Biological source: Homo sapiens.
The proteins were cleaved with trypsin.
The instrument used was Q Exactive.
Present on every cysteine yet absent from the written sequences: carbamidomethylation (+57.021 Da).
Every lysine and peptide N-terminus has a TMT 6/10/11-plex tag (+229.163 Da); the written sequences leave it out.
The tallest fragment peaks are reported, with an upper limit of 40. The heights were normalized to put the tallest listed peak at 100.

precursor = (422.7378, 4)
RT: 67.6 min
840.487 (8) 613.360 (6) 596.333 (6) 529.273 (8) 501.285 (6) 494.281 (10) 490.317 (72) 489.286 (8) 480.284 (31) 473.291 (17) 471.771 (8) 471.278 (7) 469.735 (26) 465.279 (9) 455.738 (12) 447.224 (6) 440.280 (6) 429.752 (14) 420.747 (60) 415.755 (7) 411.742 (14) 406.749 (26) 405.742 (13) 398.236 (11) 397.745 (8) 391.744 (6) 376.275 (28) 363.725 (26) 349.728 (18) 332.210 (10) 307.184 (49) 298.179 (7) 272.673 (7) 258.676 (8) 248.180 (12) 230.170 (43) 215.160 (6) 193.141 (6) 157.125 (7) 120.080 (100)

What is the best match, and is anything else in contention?
#1 RASS(ph)LNFLNK (0.90)
#2 RAS(ph)SLNFLNK (0.10)

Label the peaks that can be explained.
F immonium (120.080), y2 (490.317), b6-H3PO4++ (420.747), b4-H3PO4++ (307.184), tag ion (230.170), y1 (376.275), b6++ (469.735), b5-H3PO4++ (363.725), y2-NH3 (473.291), b7-H3PO4++ (494.281), b6-H3PO4 (840.487), b3++ (272.673), b2-NH3 (440.280), b4-H3PO4 (613.360)

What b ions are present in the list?
b3 and b6.

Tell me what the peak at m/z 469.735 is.
m/z 469.735 is due to b6++, that is, the first 6 residues (RASSLN), charge 2+.